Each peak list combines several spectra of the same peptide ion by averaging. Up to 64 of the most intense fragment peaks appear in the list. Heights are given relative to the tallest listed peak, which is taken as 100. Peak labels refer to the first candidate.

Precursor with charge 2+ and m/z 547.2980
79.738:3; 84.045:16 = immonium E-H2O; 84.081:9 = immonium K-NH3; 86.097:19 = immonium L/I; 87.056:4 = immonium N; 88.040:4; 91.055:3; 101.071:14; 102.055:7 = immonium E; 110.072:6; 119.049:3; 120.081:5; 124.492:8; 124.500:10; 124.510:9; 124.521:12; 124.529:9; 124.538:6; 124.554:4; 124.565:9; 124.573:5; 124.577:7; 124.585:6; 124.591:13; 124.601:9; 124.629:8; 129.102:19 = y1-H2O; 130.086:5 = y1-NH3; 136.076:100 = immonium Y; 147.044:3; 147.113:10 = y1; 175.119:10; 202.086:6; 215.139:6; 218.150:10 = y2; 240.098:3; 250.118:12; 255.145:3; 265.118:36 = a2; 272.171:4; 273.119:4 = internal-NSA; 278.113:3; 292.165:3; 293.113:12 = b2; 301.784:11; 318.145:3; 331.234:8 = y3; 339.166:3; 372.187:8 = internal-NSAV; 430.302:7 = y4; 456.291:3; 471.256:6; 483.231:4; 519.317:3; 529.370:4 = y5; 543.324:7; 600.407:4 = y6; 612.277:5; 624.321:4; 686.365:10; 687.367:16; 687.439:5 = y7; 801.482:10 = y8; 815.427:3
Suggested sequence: YENSAVVIAK (confident, 99%)
Elemental formula: C49H80N12O16
Share of listed intensity explained: 52%
Taxon: Escherichia coli
Residues the ladder does not order: Y1-E2

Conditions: The specimen is from Escherichia coli. The method of fragmentation was HCD.